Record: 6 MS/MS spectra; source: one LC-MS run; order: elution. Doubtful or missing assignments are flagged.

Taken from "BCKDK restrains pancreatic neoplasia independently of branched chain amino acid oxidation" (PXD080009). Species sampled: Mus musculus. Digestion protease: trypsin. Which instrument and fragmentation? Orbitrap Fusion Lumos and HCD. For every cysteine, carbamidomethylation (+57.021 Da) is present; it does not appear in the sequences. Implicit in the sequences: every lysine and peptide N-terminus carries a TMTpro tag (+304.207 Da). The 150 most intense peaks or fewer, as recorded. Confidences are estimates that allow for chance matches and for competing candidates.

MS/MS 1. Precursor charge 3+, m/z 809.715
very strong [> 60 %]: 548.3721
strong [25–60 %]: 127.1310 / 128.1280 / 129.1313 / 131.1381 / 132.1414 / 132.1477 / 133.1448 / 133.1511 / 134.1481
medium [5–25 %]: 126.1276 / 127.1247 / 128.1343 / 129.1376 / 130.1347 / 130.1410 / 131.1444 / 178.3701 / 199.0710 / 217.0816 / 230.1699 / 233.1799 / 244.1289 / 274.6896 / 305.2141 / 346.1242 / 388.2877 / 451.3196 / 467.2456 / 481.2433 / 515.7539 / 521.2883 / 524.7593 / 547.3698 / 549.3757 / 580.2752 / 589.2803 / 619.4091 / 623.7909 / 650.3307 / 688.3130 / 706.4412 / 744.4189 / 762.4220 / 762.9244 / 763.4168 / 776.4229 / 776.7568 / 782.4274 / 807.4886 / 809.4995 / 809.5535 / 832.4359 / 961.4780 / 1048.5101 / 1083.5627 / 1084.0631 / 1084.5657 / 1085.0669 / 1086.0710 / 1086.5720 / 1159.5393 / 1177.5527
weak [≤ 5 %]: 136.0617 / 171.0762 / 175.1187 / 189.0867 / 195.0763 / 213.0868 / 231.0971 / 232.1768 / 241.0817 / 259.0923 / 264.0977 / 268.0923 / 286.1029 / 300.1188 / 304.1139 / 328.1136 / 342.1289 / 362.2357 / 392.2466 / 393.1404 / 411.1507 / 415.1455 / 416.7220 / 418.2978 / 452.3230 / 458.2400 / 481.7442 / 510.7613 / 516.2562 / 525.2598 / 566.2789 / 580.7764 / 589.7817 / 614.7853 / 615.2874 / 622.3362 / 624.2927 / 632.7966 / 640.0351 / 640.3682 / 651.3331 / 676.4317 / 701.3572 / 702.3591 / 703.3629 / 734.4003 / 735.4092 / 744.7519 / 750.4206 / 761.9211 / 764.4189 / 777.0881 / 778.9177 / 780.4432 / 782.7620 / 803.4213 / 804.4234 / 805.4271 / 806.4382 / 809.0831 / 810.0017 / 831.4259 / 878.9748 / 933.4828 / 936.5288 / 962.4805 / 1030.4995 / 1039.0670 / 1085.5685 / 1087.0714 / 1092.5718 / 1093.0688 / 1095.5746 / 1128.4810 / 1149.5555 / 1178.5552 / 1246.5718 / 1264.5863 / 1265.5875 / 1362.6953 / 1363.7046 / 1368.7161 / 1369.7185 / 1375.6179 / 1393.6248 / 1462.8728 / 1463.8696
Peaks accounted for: 548.3721 [y2], 133.1448 [reporter], 129.1313 [reporter], 128.1280 [reporter], 127.1310 [reporter], 132.1477 [reporter], 134.1481 [reporter], 131.1381 [reporter], 132.1414 [reporter], 133.1511 [reporter], 126.1276 [reporter], 129.1376 [reporter], 128.1343 [reporter], 451.3196 [y1], 131.1444 [reporter], 130.1347 [reporter], 650.3307 [b3], 961.4780 [b6-H3PO4], 130.1410 [reporter], 127.1247 [reporter], 1177.5527 [b8-H3PO4], 763.4168 [b4], 706.4412 [y4], 619.4091 [y3], 274.6896 [y2^2], 305.2141 [tag ion], 521.2883 [b2], 217.0816 [internal ES], 549.3757 [y2 isotope], 199.0710 [internal ES-H2O], 832.4359 [b5-H3PO4], 1048.5101 [b7-H3PO4], 807.4886 [y5], 346.1242 [internal ESE], 171.0762 [internal TS-H2O], 328.1136 [internal ESE-H2O], 1264.5863 [b9-H3PO4], 392.2466 [b1], 1393.6248 [b10-H3PO4], 286.1029 [internal SES-H2O], 189.0867 [internal TS], 1178.5552 [b8-H3PO4 isotope], 622.3362 [a3], 962.4805 [b6-H3PO4 isotope], 213.0868 [internal ET-H2O], 452.3230 [y1 isotope], 259.0923 [internal EE], 651.3331 [b3 isotope], 241.0817 [internal EE-H2O], 764.4189 [b4 isotope], 1128.4810 [b7-H2O], 1265.5875 [b9-H3PO4 isotope], 936.5288 [y6], 231.0971 [internal ET], 304.1139 [internal SES]
Candidate: SEEIS[+79.9663]ESESEETSAPK
Chance of being right: 0.99
Protein: Atrophin-1 (Atn1, O35126) | Position in protein: 73-88

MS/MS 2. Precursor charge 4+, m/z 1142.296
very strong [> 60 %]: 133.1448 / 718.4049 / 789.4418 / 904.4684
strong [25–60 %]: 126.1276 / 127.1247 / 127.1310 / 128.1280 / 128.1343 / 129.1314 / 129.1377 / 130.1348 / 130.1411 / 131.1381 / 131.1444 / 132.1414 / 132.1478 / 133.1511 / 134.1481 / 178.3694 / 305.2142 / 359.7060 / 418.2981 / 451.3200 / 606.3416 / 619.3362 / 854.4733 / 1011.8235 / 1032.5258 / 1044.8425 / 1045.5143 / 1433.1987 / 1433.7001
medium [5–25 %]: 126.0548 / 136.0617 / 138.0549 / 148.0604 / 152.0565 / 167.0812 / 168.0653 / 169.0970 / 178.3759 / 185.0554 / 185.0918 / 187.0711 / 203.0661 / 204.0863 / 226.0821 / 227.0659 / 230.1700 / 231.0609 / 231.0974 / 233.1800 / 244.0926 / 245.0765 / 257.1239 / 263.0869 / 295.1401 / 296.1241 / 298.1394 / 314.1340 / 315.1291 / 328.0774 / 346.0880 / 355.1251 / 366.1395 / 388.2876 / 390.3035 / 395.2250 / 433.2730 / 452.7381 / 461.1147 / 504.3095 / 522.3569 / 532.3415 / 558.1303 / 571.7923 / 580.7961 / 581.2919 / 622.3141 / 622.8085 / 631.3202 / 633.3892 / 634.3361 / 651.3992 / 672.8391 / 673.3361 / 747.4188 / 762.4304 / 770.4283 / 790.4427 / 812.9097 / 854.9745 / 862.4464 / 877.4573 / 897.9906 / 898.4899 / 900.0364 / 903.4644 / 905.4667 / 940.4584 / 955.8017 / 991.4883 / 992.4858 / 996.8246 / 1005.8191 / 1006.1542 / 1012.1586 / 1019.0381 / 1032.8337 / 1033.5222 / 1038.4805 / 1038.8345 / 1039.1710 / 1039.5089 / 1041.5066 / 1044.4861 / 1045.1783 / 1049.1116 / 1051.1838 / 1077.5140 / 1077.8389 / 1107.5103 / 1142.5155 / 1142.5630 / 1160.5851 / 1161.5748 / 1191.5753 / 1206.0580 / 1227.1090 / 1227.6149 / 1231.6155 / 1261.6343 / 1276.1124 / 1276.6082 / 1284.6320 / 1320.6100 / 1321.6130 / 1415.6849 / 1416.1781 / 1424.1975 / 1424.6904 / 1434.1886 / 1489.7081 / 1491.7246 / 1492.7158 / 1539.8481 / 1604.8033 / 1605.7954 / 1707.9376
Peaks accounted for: 133.1448 [reporter], 904.4684 [b6], 789.4418 [b5], 718.4049 [b4], 129.1314 [reporter], 132.1414 [reporter], 619.3362 [b3], 131.1381 [reporter], 132.1478 [reporter], 128.1280 [reporter], 134.1481 [reporter], 854.4733 [y10-H3PO4^2], 131.1444 [reporter], 127.1310 [reporter], 128.1343 [reporter], 1032.5258 [b7], 451.3200 [y1], 129.1377 [reporter], 130.1411 [reporter], 126.1276 [reporter], 130.1348 [reporter], 133.1511 [reporter], 127.1247 [reporter], 305.2142 [tag ion], 1160.5851 [b8], 854.9745 [y10-H3PO4^2 isotope], 905.4667 [b6 isotope], 1033.5222 [b7 isotope], 433.2730 [b1], 762.4304 [internal EKEA], 522.3569 [y2], 790.4427 [b5 isotope], 633.3892 [y3-H2O], 1707.9376 [y10-H3PO4], 1604.8033 [b12], 898.4899 [y11-H3PO4^2 isotope], 897.9906 [y11-H3PO4^2], 1227.6149 [y17-H3PO4^2 isotope], 1261.6343 [b9], 1492.7158 [b11 isotope], 1276.1124 [y17^2], 651.3992 [y3], 1491.7246 [b11], 504.3095 [b2], 1276.6082 [y17^2 isotope], 298.1394 [internal PAE], 770.4283 [y8-H3PO4^2], 1019.0381 [y13-H3PO4^2], 1539.8481 [y8-H3PO4], 903.4644 [y10^2], 1227.1090 [y17-H3PO4^2], 315.1291 [internal ADQ], 1605.7954 [b12 isotope]
Candidate: QADVADQQTTELPAENGETENQSPAS[+79.9663]EEEKEAK
Chance of being right: 0.99
Protein: Non-histone chromosomal protein HMG-14 (Hmgn1, P18608) | Position in protein: 62-94

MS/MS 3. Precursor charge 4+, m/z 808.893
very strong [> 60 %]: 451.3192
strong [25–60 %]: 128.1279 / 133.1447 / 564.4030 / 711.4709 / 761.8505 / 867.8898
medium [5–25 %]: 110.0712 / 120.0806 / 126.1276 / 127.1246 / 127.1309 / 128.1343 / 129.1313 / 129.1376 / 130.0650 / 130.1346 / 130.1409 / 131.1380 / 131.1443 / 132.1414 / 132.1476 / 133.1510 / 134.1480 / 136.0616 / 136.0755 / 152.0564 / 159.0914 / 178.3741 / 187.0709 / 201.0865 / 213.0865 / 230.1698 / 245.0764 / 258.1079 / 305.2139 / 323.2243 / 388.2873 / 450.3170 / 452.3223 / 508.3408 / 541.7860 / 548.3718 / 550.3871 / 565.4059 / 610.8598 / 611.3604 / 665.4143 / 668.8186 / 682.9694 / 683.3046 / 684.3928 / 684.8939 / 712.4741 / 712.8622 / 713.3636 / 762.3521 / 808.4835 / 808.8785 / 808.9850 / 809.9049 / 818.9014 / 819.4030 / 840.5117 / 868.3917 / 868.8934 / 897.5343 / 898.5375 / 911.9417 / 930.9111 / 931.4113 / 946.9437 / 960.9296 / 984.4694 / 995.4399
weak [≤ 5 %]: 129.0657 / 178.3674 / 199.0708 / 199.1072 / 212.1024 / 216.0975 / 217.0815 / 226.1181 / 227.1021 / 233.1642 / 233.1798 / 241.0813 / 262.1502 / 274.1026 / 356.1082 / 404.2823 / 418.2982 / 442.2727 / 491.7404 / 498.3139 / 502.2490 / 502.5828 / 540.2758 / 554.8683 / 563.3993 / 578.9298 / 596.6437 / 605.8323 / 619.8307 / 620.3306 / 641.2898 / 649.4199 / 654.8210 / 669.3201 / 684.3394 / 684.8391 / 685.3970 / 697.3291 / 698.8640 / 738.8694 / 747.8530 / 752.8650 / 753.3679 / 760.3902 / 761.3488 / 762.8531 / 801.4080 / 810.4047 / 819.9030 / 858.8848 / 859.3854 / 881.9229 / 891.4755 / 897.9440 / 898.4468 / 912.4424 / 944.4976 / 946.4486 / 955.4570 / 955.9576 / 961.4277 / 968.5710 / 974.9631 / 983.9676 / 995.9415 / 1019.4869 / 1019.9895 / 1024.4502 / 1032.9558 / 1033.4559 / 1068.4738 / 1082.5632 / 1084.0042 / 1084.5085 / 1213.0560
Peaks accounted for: 451.3192 [y1], 564.4030 [y2], 761.8505 [b11^2], 867.8898 [b13^2], 133.1447 [reporter], 711.4709 [y3], 128.1279 [reporter], 712.8622 [b11-H3PO4^2], 868.3917 [b13^2 isotope], 128.1343 [reporter], 818.9014 [b13-H3PO4^2], 132.1476 [reporter], 127.1309 [reporter], 762.3521 [b11^2 isotope], 134.1480 [reporter], 129.1376 [reporter], 131.1380 [reporter], 130.1346 [reporter], 133.1510 [reporter], 129.1313 [reporter], 132.1414 [reporter], 127.1246 [reporter], 897.5343 [y5], 131.1443 [reporter], 126.1276 [reporter], 159.0914 [imm(W)], 819.4030 [b13-H3PO4^2 isotope], 120.0806 [imm(F)], 305.2139 [tag ion], 130.1409 [reporter], 452.3223 [y1 isotope], 713.3636 [b11-H3PO4^2 isotope], 668.8186 [b9^2], 110.0712 [imm(H)], 911.9417 [b14-H3PO4^2], 213.0865 [internal PD], 995.4399 [b15-H2O^2], 984.4694 [b16-H3PO4^2 isotope], 565.4059 [y2 isotope], 898.5375 [y5 isotope], 712.4741 [y3 isotope], 868.8934 [b13^2 2nd isotope], 840.5117 [y4], 960.9296 [b14^2], 201.0865 [internal AE], 187.0709 [internal GE], 258.1079 [internal GAE], 541.7860 [b7-H3PO4^2], 995.9415 [b15-H2O^2 isotope], 762.8531 [b11^2 2nd isotope], 1019.9895 [b17-H3PO4^2 isotope], 227.1021 [internal EP], 983.9676 [b16-H3PO4^2], 968.5710 [y6], 129.0657 [internal GA], 858.8848 [b13-H2O^2], 1019.4869 [b17-H3PO4^2], 442.2727 [b1], 620.3306 [b9-H3PO4^2 isotope], 619.8307 [b9-H3PO4^2], 819.9030 [b13-H3PO4^2 2nd isotope], 1084.5085 [b18-H3PO4^2 isotope], 669.3201 [b9^2 isotope], 1068.4738 [b17^2], 961.4277 [b14^2 isotope], 912.4424 [b14-H3PO4^2 isotope], 697.3291 [b10^2], 859.3854 [b13-H2O^2 isotope], 216.0975 [internal SQ], 1082.5632 [b7-H3PO4], 1024.4502 [b16-NH3^2], 1032.9558 [b16^2], 1084.0042 [b18-H3PO4^2], 955.9576 [b15-H3PO4^2 isotope], 955.4570 [b15-H3PO4^2], 578.9298 [b13^3], 199.1072 [internal EP-CO], 1033.4559 [b16^2 isotope]
Candidate: HSQARES[+79.9663]GVGEPDWSGAEAGEFLK
Chance of being right: 0.55
Close rivals: HS[+79.9663]QARESGVGEPDWSGAEAGEFLK (confidence 0.40)
Localization is not certain.
Protein: 182 kDa tankyrase-1-binding protein (Tnks1bp1, P58871) | Position in protein: 1240-1263

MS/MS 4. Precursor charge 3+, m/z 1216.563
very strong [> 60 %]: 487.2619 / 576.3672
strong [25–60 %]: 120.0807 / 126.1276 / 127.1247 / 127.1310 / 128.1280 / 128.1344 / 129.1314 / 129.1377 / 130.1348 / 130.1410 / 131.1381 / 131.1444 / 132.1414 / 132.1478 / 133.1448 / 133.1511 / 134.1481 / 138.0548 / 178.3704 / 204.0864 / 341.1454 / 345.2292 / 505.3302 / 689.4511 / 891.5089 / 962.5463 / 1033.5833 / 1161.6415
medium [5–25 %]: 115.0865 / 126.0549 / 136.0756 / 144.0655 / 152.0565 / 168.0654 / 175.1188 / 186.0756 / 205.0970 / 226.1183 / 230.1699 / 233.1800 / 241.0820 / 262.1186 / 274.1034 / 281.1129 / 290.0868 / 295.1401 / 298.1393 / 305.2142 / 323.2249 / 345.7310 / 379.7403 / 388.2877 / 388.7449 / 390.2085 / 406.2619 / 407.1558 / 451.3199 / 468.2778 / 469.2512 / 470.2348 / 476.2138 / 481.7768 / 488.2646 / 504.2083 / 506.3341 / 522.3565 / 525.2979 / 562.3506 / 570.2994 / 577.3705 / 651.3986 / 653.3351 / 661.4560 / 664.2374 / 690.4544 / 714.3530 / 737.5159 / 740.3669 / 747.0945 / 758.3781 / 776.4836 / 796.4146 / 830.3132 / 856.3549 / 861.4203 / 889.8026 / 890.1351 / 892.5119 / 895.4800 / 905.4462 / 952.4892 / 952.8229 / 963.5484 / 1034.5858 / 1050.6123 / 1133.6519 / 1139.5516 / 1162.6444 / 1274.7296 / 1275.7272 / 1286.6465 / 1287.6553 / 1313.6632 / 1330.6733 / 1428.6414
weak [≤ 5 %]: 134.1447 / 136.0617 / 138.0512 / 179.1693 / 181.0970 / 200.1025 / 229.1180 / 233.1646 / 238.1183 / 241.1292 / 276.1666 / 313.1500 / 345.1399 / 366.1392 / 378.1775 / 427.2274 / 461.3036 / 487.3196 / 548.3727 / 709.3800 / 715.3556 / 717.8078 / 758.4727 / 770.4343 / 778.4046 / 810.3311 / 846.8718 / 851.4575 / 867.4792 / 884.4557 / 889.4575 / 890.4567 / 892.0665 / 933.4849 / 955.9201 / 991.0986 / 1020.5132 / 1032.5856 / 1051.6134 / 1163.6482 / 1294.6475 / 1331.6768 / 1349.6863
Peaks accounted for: 576.3672 [b3], 487.2619 [y5], 128.1280 [reporter], 127.1310 [reporter], 129.1314 [reporter], 131.1444 [reporter], 134.1481 [reporter], 132.1478 [reporter], 126.1276 [reporter], 891.5089 [b6], 689.4511 [b4], 130.1348 [reporter], 129.1377 [reporter], 131.1381 [reporter], 128.1344 [reporter], 1161.6415 [b9], 130.1410 [reporter], 133.1448 [reporter], 133.1511 [reporter], 127.1247 [reporter], 1033.5833 [b8], 505.3302 [b2], 132.1414 [reporter], 120.0807 [imm(F)], 341.1454 [internal PQD], 962.5463 [b7], 305.2142 [tag ion], 577.3705 [b3 isotope], 1162.6444 [b9 isotope], 406.2619 [b1], 570.2994 [y6-H3PO4], 488.2646 [y5 isotope], 226.1183 [internal PQ], 1034.5858 [b8 isotope], 892.5119 [b6 isotope], 776.4836 [b5], 1274.7296 [b10], 504.2083 [internal PQDY], 1275.7272 [b10 isotope], 690.4544 [b4 isotope], 175.1188 [y1], 758.3781 [y8-H3PO4], 963.5484 [b7 isotope], 136.0756 [imm(Y)], 905.4462 [y9-H3PO4], 1330.6733 [y14-H3PO4], 856.3549 [y8], 661.4560 [a4], 469.2512 [y5-H2O], 274.1034 [internal SDA], 1133.6519 [a9], 470.2348 [y5-NH3], 1428.6414 [y14], 506.3341 [b2 isotope], 407.1558 [internal QDY], 664.2374 [internal PQDYC], 390.2085 [y4], 1331.6768 [y14-H3PO4 isotope], 276.1666 [y2], 548.3727 [a3], 758.4727 [b5-H2O], 1163.6482 [b9 2nd isotope], 487.3196 [b2-H2O], 345.1399 [internal SDAA], 134.1447 [reporter], 200.1025 [internal AQ], 313.1500 [internal PGGT]
Candidate: TVAISDAAQLPQDYCTT[+79.9663]PGGTLFSTT[+79.9663]PGGTR
Chance of being right: 0.60
Close rivals: TVAISDAAQLPQDY[+79.9663]CTTPGGTLFSTT[+79.9663]PGGTR (confidence 0.20); TVAISDAAQLPQDYCT[+79.9663]TPGGTLFSTT[+79.9663]PGGTR (confidence 0.15)
Localization is not certain.
Protein: Eukaryotic translation initiation factor 4E-binding protein 2 (Eif4ebp2, P70445) | Position in protein: 21-51

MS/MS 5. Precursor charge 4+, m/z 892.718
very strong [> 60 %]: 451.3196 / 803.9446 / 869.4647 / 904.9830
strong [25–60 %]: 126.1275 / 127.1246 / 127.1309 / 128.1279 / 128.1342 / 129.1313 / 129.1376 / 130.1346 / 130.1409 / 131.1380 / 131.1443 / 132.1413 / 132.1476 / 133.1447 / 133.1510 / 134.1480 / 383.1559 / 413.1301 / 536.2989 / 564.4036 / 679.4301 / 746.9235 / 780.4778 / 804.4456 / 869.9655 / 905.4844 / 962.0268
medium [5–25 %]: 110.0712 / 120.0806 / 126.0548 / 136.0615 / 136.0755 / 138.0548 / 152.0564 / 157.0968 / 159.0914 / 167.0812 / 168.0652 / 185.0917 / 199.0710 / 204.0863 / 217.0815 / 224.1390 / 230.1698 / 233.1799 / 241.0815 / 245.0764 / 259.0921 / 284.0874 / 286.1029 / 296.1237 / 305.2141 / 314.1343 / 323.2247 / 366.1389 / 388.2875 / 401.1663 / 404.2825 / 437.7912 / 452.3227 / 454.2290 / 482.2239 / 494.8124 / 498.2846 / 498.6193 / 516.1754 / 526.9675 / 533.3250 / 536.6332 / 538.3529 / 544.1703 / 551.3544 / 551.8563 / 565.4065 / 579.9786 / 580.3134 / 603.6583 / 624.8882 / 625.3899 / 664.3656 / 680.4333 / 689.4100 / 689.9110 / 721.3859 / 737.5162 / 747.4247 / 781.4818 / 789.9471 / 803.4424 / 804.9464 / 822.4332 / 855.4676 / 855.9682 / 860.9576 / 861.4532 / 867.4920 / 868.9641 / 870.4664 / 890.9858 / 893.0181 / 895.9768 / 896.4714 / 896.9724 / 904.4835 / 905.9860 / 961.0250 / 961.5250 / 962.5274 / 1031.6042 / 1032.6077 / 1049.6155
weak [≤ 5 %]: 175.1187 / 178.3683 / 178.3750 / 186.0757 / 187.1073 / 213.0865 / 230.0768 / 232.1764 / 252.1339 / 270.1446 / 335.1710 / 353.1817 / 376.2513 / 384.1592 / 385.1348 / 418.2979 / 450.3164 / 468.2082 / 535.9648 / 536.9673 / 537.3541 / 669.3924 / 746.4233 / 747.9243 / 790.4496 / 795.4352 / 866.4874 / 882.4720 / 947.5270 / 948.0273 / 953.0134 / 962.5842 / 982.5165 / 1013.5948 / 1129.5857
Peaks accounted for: 803.9446 [b8^2], 904.9830 [b10^2], 451.3196 [y1], 869.4647 [b9^2], 905.4844 [b10^2 isotope], 804.4456 [b8^2 isotope], 128.1279 [reporter], 127.1309 [reporter], 133.1447 [reporter], 129.1313 [reporter], 128.1342 [reporter], 132.1476 [reporter], 131.1443 [reporter], 134.1480 [reporter], 869.9655 [b9^2 isotope], 130.1346 [reporter], 564.4036 [y2], 129.1376 [reporter], 127.1246 [reporter], 746.9235 [b7^2], 131.1380 [reporter], 133.1510 [reporter], 130.1409 [reporter], 126.1275 [reporter], 780.4778 [y4], 132.1413 [reporter], 679.4301 [y3], 536.2989 [b8^3], 962.0268 [b11^2 isotope], 961.5250 [b11^2], 536.6332 [b8^3 isotope], 747.4247 [b7^2 isotope], 551.3544 [b4^2], 689.4100 [b6^2], 305.2141 [tag ion], 624.8882 [b5^2], 905.9860 [b10^2 2nd isotope], 296.1237 [internal PSE-H2O], 401.1663 [internal PSES], 804.9464 [b8^2 2nd isotope], 120.0806 [imm(F)], 185.0917 [internal PS], 314.1343 [internal PSE], 498.2846 [b7^3], 579.9786 [b9^3], 896.4714 [b10-NH3^2], 494.8124 [b3^2], 1049.6155 [y7-H3PO4], 498.6193 [b7^3 isotope], 167.0812 [internal PS-H2O], 737.5162 [b1], 680.4333 [y3 isotope], 870.4664 [b9^2 2nd isotope], 781.4818 [y4 isotope], 625.3899 [b5^2 isotope], 452.3227 [y1 isotope], 110.0712 [imm(H)], 689.9110 [b6^2 isotope], 896.9724 [b10-NH3^2 isotope], 157.0968 [internal PS-CO], 565.4065 [y2 isotope], 551.8563 [b4^2 isotope], 217.0815 [internal SE], 895.9768 [b10-H2O^2], 245.0764 [internal ED], 437.7912 [b2^2], 962.5274 [b11^2 2nd isotope], 603.6583 [b10^3], 199.0710 [internal SE-H2O], 860.9576 [b9-NH3^2], 861.4532 [b9-NH3^2 isotope], 580.3134 [b9^3 isotope], 962.5842 [y6-H3PO4], 953.0134 [b11-NH3^2], 747.9243 [b7^2 2nd isotope], 795.4352 [b8-NH3^2], 1129.5857 [y7-H2O], 187.1073 [internal SV], 536.9673 [b8^3 2nd isotope], 230.0768 [internal DN]
Candidate: KHNLFEDNMALPSESVSS[+79.9663]LTDLK
Chance of being right: 0.70
Close rivals: KHNLFEDNMALPSESVS[+79.9663]SLTDLK (confidence 0.20)
Localization is not certain.
Protein: Protein Niban 1 (Niban1, Q3UW53) | Position in protein: 564-586

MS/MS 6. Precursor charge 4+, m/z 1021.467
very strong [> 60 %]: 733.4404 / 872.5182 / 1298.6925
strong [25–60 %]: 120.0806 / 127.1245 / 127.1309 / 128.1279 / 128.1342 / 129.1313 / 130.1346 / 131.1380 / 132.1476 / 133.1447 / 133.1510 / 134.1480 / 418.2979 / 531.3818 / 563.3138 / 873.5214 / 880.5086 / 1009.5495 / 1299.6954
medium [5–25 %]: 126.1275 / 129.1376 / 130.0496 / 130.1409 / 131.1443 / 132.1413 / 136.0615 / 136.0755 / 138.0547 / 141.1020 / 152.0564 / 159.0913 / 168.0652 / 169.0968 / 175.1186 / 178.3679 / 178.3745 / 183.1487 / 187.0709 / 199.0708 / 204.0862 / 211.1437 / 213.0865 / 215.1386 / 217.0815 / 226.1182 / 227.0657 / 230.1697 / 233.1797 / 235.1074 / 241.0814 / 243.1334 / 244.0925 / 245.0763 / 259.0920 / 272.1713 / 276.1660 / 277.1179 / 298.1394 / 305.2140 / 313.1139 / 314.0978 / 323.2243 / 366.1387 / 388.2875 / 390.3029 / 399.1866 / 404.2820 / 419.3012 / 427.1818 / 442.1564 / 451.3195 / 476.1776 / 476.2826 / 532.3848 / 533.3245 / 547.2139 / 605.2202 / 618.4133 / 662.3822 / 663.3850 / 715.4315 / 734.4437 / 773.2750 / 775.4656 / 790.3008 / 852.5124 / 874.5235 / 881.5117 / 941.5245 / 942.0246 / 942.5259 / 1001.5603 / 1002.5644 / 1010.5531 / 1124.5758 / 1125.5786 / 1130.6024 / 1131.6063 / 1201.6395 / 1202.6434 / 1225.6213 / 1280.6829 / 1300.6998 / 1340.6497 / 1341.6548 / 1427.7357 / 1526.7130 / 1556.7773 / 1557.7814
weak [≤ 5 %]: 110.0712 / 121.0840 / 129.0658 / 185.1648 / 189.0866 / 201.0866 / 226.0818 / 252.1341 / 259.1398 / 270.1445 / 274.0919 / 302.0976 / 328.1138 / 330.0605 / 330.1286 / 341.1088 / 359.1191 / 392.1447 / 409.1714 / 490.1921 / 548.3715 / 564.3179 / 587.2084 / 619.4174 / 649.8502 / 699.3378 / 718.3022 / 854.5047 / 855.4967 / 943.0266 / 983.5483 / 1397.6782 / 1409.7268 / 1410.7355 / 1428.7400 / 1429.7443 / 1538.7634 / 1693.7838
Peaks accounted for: 872.5182 [y8], 733.4404 [b4], 1298.6925 [y12], 418.2979 [b1], 1299.6954 [y12 isotope], 873.5214 [y8 isotope], 563.3138 [y5], 531.3818 [b2], 120.0806 [imm(F)], 128.1279 [reporter], 133.1447 [reporter], 880.5086 [b5], 129.1313 [reporter], 1009.5495 [b6], 131.1380 [reporter], 127.1309 [reporter], 134.1480 [reporter], 133.1510 [reporter], 128.1342 [reporter], 130.1346 [reporter], 132.1476 [reporter], 127.1245 [reporter], 131.1443 [reporter], 734.4437 [b4 isotope], 129.1376 [reporter], 1001.5603 [y9], 132.1413 [reporter], 1124.5758 [b7], 1130.6024 [y10], 427.1818 [internal EEPA], 126.1275 [reporter], 169.0968 [internal PA], 130.1409 [reporter], 662.3822 [y6], 298.1394 [internal EPA], 305.2140 [tag ion], 259.0920 [internal EE], 175.1186 [y1], 136.0755 [imm(Y)], 618.4133 [b3], 1300.6998 [y12 2nd isotope], 241.0814 [internal EE-H2O], 141.1020 [internal PA-CO], 1201.6395 [y11], 1125.5786 [b7 isotope], 881.5117 [b5 isotope], 1131.6063 [y10 isotope], 775.4656 [y7], 1010.5531 [b6 isotope], 1002.5644 [y9 isotope], 183.1487 [internal PL-CO], 199.0708 [internal DT-H2O], 211.1437 [internal PL], 1427.7357 [y13], 1340.6497 [b9], 390.3029 [a1], 1556.7773 [y14], 217.0815 [internal DT], 874.5235 [y8 2nd isotope], 244.0925 [internal NE], 1202.6434 [y11 isotope], 277.1179 [internal FE], 245.0763 [internal ED], 187.0709 [internal GE], 1341.6548 [b9 isotope], 532.3848 [b2 isotope], 276.1660 [y2], 476.2826 [y4], 243.1334 [internal EL], 1225.6213 [b8], 1280.6829 [y12-H2O], 215.1386 [internal IT], 1557.7814 [y14 isotope], 663.3850 [y6 isotope], 227.0657 [internal ED-H2O], 1526.7130 [b11], 715.4315 [b4-H2O], 852.5124 [a5], 419.3012 [b1 isotope], 235.1074 [internal AY], 201.0866 [internal AE], 564.3179 [y5 isotope], 855.4967 [y8-NH3], 359.1191 [internal DNE], 1409.7268 [y13-H2O], 1428.7400 [y13 isotope], 392.1447 [internal DFE], 226.0818 [internal NE-H2O], 619.4174 [b3 isotope], 649.8502 [y12^2], 330.1286 [internal AEE], 1538.7634 [y14-H2O], 341.1088 [internal DNE-H2O], 259.1398 [y2-NH3], 1397.6782 [b10], 1429.7443 [y13 2nd isotope], 302.0976 [internal DGE], 983.5483 [y9-H2O], 854.5047 [y8-H2O], 1410.7355 [y13-H2O isotope], 121.0840 [imm(F) isotope], 1693.7838 [b14-H2O], 129.0658 [internal GA], 189.0866 [internal DT-CO]
Candidate: LISDFEDTDGEGGAYT[+79.9663]DNELEEPAEEPLVSSITR
Chance of being right: 0.90
Close rivals: LISDFEDTDGEGGAY[+79.9663]TDNELEEPAEEPLVSSITR (confidence 0.10)
Localization is not certain.
Protein: Tight junction protein 2 (Tjp2, Q9Z0U1) | Position in protein: 900-933